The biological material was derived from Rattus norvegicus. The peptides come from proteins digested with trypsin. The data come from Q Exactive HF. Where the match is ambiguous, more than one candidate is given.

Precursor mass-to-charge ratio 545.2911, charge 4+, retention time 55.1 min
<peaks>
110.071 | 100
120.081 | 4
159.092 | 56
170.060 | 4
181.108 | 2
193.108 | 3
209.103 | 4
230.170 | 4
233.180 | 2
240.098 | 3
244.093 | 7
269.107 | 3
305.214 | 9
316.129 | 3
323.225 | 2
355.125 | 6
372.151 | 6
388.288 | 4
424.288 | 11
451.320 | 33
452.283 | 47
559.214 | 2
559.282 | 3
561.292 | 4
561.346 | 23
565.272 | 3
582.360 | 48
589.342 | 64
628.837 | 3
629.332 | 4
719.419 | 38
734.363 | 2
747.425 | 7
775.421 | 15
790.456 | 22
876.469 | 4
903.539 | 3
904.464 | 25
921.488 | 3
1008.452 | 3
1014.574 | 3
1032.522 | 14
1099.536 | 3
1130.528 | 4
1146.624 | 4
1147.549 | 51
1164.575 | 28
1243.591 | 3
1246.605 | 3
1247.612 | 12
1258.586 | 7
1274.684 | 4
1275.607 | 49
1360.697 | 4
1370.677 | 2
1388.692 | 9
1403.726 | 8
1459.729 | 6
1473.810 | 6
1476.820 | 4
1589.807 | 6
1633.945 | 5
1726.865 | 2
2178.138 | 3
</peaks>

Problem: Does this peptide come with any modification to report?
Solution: Affirmative: a TMTpro tag on the N-terminus and a TMTpro tag on K12.

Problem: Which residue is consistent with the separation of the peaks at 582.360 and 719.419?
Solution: The residue matching the gap of 137.059 is histidine (H), residue mass 137.059.

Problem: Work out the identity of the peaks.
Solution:
110.071 imm(H)
120.081 imm(F)
159.092 imm(W)
181.108 internal-AH-CO
209.103 internal-AH
244.093 internal-QD
269.107 internal-HM
305.214 tag ion
316.129 internal-WE
372.151 internal-QDQ
424.288 a1
451.320 y1
452.283 b1
559.214 internal-WEQD
561.346 a2
565.272 b6-H2O²⁺
582.360 y2
589.342 b2
628.837 y8-H2O²⁺
629.332 y8-NH3²⁺
719.419 y3
747.425 a3
775.421 b3
790.456 y4
876.469 a4
903.539 y5
904.464 b4
1014.574 y6-NH3
1032.522 b5
1130.528 b6-NH3
1146.624 y7
1147.549 b6
1247.612 a7
1258.586 b7-NH3
1274.684 y8
1275.607 b7
1360.697 a8
1370.677 b8-H2O
1388.692 b8
1403.726 y9
1459.729 b9
1589.807 y10
1726.865 y11
2178.138 p

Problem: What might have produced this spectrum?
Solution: (tmtpro)-FHWEQDQIAHMK(tmtpro)
Assignment confidence: secure

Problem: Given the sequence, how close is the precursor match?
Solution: Compared with the calculated m/z (545.2907), the error amounts to +0.7 ppm.

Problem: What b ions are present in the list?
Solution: b1, b2, b3, b4, b5, b6, b7, b8 and b9.

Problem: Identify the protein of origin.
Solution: ATP binding cassette subfamily F member 2 (Abcf2, A0A096MIV5), residues 332 to 343; it is shared, with other genes numbering 1.